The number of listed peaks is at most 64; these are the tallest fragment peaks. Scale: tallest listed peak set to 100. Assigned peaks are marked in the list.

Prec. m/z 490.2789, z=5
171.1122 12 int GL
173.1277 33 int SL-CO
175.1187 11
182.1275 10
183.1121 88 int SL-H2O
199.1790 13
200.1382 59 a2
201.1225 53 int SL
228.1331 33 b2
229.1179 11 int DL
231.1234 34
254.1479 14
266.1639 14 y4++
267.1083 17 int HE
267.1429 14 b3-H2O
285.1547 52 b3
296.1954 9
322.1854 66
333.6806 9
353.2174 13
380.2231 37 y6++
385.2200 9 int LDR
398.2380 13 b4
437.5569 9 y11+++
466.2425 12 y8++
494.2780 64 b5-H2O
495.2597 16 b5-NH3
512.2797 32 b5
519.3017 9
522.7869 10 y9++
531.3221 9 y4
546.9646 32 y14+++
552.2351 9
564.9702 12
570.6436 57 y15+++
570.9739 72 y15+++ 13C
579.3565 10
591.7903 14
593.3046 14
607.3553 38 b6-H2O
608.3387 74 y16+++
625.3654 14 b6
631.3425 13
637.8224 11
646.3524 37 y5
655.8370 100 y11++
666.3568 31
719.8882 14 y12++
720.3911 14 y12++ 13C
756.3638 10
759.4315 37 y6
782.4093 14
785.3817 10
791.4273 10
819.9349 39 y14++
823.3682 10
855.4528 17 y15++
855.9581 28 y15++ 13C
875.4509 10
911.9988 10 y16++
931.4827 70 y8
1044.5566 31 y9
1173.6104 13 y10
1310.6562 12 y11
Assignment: QVGLNLIASLKHELGDLDRVEK (0.99)
Modifications: none | Formula: C107H183N31O34 | Calculated mass: 2446.3544 Da | Explained intensity: 78% | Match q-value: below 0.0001 | Protein match: Endoribonuclease L-PSP/chorismate mutase-like domain-containing protein (PTTT1_LOCUS18517, A0A8J9T444)

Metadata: Taxon: Phaeodactylum tricornutum. Conditions of this sample: material: cells. Protease: trypsin. The instrument in this experiment was Q Exactive Plus.